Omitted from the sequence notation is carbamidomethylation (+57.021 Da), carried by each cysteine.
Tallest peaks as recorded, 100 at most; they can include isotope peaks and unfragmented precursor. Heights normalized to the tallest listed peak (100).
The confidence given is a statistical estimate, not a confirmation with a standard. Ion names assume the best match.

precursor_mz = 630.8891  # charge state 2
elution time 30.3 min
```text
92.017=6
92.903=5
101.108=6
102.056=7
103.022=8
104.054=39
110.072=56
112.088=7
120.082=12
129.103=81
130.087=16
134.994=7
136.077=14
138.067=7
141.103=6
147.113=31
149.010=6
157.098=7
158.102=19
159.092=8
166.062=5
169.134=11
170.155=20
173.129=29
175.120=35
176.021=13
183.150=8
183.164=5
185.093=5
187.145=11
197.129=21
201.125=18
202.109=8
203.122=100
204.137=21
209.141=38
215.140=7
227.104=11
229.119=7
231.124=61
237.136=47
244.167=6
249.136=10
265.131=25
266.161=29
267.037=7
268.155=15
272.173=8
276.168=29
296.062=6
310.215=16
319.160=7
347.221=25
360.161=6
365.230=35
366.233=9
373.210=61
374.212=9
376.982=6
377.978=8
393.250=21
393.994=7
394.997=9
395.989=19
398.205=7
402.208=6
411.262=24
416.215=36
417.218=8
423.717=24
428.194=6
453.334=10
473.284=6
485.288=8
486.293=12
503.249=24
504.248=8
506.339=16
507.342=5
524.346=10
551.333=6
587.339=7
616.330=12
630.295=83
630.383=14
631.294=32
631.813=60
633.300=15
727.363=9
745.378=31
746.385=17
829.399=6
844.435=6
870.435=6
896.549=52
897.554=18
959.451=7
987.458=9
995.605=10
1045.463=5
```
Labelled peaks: y1-H2O = 129.103, y3 = 373.210, immonium H = 110.072, y8 = 896.549, b3 = 365.230, y1 = 147.113, b2 = 266.161, b3-H2O = 347.221, internal-PVIT = 411.262, y8 13C = 897.554, y1-NH3 = 130.087, internal-PVI = 310.215, y4 = 486.293, b2-NH3 = 249.136, y9 = 995.605, internal-PVITL = 524.346, b3 13C = 366.233, y3 13C = 374.212, b5-H2O^2+ = 272.173, y5 = 587.339, immonium E = 102.056, a1 = 101.108
Candidate: KHVPVITLPEK, probability 99%
Modifications: none | Chemical formula: C59H101N15O15 | Calculated mass: 1259.7602 Da | Intensity explained: 29% | From protein: Putative superoxide reductase (KsCSTR_48350, Q1PVQ5) | Position in protein: 23-33 | Species: Kuenenia stuttgartiensis | Precursor neutral mass: 1259.764 Da | Order not shown by the fragments: K1-H2, P4-I6, P9-E10

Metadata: The study covers Candidatus Kuenenia stuttgartensis and Candidatus Brocadia sapporoensis. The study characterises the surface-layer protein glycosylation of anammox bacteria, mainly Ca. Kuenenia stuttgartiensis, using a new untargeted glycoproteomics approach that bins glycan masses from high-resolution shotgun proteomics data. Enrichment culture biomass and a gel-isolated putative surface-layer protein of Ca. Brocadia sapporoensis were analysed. Sample details: material: enrichment culture biomass. The protease here was trypsin. The measurements used Q Exactive as the mass spectrometer and HCD for fragmentation.